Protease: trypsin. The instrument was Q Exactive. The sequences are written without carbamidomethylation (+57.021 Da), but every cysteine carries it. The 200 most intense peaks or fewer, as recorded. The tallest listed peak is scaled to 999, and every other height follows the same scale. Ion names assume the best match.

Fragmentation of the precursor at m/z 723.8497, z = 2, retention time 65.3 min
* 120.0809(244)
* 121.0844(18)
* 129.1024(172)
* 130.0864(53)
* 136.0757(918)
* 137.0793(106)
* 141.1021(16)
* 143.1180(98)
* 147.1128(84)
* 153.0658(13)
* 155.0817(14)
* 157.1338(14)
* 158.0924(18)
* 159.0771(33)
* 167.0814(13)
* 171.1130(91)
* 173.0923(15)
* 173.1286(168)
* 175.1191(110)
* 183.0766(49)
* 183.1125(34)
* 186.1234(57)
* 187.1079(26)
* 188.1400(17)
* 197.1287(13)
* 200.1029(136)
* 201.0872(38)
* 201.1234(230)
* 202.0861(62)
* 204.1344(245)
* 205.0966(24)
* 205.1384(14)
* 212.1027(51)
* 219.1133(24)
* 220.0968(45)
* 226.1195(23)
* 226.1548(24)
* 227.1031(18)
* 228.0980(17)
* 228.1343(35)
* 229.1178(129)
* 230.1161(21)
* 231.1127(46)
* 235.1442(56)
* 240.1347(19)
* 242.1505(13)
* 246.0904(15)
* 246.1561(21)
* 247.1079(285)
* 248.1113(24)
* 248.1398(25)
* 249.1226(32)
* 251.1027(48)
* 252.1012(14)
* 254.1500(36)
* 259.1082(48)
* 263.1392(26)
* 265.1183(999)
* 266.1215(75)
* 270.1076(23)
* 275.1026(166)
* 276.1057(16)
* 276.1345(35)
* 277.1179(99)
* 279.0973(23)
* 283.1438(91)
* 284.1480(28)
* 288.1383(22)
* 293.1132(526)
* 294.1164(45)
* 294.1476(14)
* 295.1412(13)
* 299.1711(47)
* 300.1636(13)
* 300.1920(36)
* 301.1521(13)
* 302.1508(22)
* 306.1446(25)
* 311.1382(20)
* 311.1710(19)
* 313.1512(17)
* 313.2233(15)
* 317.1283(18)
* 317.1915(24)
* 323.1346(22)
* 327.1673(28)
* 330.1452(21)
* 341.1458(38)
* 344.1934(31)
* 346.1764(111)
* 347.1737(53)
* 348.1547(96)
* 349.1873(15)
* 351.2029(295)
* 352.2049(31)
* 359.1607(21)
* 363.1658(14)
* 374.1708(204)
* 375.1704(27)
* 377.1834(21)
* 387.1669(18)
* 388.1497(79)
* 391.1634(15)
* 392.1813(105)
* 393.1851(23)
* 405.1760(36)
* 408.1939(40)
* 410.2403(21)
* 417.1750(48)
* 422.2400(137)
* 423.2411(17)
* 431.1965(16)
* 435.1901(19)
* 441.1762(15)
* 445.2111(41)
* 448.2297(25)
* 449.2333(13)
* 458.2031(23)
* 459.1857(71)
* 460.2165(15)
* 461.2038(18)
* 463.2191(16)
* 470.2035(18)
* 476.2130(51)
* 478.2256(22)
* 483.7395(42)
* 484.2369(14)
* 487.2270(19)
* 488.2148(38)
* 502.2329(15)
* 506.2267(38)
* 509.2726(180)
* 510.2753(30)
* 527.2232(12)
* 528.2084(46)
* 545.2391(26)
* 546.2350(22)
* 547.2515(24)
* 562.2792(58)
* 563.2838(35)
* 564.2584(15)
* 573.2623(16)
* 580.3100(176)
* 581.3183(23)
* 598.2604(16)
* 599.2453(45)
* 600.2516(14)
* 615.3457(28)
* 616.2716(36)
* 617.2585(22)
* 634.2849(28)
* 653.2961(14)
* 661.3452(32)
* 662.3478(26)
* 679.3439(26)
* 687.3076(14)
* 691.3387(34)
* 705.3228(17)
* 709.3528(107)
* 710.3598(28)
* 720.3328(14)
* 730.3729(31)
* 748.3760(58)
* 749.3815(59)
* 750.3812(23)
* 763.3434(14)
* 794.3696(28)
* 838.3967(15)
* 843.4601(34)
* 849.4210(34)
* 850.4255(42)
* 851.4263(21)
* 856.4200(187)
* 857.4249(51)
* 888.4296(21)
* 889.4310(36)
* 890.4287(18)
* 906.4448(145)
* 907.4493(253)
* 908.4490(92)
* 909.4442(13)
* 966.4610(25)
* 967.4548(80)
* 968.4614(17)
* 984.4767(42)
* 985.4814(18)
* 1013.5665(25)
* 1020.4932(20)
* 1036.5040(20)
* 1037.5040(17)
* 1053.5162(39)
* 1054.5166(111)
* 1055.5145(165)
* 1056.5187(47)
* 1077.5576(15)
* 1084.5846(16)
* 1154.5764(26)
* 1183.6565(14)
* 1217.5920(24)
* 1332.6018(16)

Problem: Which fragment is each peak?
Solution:
ion	m/z
y1	147.1128
y2	204.1344
y3	351.2029
y4	422.2400
y5	509.2726
y6	580.3100
y7	709.3528
y8	856.4200
y9	984.4767
y10	1055.5145
y11	1154.5764
b2	293.1132
b3	392.1813
b4	463.2191
y1-H2O	129.1024
y1-NH3	130.0864
y2-H2O	186.1234
y2-NH3	187.1079
y7-H2O	691.3387
y7-H2O++	346.1764
y9-H2O	966.4610
y9-NH3	967.4548
y9-H2O++	483.7395
b2-H2O	275.1026
b3-H2O	374.1708
b4-H2O	445.2111
b5-H2O	573.2623
b6-H2O	720.3328
a2	265.1183
int. VA-CO	143.1180
int. AS	159.0771
int. VA	171.1130
int. EA-CO	173.0923
int. EA-H2O	183.0766
int. AQ	200.1029
int. EA	201.0872
int. FG	205.0966
int. AF	219.1133
int. YV-CO	235.1442
int. QF-CO	248.1398
int. FE-CO	249.1226
int. FE-H2O	259.1082
int. YV	263.1392
int. QF	276.1345
int. FE	277.1179
int. VAQ	299.1711
int. SAF	306.1446
int. FEA-H2O	330.1452
int. AQF	347.1737
int. FEA	348.1547
int. SAFG	363.1658
int. ASAF	377.1834
int. QFE-H2O	387.1669
int. QFE	405.1760
int. FEAS	435.1901
int. AQFE	476.2130
F immonium	120.0809
Y immonium	136.0757
F immonium isotope	121.0844
Y immonium isotope	137.0793
y2 isotope	205.1384
a2 isotope	266.1215
b2-H2O isotope	276.1057
b2 isotope	294.1164
y3 isotope	352.2049
b3-H2O isotope	375.1704
b3 isotope	393.1851
y4 isotope	423.2411
y9-H2O++ isotope	484.2369
y5 isotope	510.2753
y6 isotope	581.3183
y7 isotope	710.3598
y8 isotope	857.4249
y9-NH3 isotope	968.4614
y9 isotope	985.4814
y10 isotope	1056.5187

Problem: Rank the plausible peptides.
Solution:
* EYVAQFEASAFGK (prob. 0.99)

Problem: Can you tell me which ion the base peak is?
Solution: That's a2 at m/z 265.1183, in other words the first 2 residues (EY), charge 1+, minus CO.

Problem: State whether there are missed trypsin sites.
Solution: No missed cleavages.